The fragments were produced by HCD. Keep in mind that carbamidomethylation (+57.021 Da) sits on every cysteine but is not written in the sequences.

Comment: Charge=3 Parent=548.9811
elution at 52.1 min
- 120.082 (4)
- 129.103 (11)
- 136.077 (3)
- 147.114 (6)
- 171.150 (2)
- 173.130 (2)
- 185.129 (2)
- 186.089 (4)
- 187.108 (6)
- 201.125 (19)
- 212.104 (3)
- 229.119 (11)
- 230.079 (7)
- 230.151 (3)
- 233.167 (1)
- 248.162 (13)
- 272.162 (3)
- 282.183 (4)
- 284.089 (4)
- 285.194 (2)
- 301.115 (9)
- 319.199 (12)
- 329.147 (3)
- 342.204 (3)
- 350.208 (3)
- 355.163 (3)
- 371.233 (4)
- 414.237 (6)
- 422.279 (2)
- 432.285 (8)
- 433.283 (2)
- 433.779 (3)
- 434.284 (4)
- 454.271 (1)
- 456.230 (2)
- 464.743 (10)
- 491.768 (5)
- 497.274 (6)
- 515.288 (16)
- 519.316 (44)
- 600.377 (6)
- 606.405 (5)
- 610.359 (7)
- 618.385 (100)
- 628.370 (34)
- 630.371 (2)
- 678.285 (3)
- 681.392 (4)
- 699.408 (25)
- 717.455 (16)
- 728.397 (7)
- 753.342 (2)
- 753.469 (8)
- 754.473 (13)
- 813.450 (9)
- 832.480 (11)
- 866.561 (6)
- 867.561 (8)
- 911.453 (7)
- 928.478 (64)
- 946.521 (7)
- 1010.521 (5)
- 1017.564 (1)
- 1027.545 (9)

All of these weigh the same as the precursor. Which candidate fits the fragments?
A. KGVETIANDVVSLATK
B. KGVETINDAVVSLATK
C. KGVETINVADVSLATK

A: KGVETIANDVVSLATK.

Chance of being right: 0.99
Fragment matches: y6 618.385, b9 928.478, y5 519.316, b6 628.370, b7 699.408, int(SL) 201.125, b5 515.288, y7 717.455, y2 248.162, y3 319.199, int(VE) 229.119, y8 832.480, y1-H2O 129.103, b9++ 464.743, int(AND) 301.115, b10 1027.545, b8 813.450, y4 432.285, int(ND) 230.079, b9-NH3 911.453, b6-H2O 610.359, y9 946.521, y6-H2O 600.377, b5-H2O 497.274, y1 147.114, b4 414.237, int(VS) 187.108, b10-NH3 1010.521, int(VSLA) 371.233, b7-H2O 681.392, int(AN) 186.089, y2-H2O 230.151, b7++ 350.208, int(SLA) 272.162, int(NDV) 329.147, b3 285.194, int(SL-CO) 173.130, int(IA) 185.129, b9-NH3++ 456.230, y10 1017.564